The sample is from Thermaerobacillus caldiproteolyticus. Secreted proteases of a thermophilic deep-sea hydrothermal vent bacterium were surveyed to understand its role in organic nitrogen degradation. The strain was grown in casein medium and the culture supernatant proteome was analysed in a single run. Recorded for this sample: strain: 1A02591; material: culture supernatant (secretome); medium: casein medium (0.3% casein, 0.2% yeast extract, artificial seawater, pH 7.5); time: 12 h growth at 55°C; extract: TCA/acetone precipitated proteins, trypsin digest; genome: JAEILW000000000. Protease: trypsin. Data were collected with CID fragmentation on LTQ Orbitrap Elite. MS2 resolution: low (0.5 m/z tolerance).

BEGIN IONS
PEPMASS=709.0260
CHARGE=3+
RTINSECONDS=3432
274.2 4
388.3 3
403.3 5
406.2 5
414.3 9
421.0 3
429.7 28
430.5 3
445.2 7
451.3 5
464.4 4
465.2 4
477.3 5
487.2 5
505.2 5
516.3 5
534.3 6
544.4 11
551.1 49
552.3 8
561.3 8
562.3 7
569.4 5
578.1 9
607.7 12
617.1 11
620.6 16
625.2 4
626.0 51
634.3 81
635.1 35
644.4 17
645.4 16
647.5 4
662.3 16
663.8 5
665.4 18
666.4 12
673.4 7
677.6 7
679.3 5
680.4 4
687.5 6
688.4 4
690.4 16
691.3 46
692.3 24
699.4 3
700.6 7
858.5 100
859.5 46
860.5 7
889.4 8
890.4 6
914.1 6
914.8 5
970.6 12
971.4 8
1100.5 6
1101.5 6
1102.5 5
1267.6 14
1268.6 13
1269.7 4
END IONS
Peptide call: GQLDDSRPNNGIPVTGESIR [good]
Chemical formula: C87H145N29O33
Calculated monoisotopic mass: 2124.0560 Da
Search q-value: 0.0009
Protein: Peroxiredoxin (HNR31_002113, A0A7V9Z7E9)
Peak assignments:
414.3 b4+
429.7 y8++
487.2 y4-NH3+
544.4 y5-NH3+
561.3 y5+
578.1 b11++
634.3 b12++
644.4 y6-H2O+
662.3 y6+
677.6 y13++
690.4 y19+++
858.5 y8+
859.5 y8+ iso1
914.1 y17++
970.6 y18++
1267.6 b12+
1268.6 b12+ iso1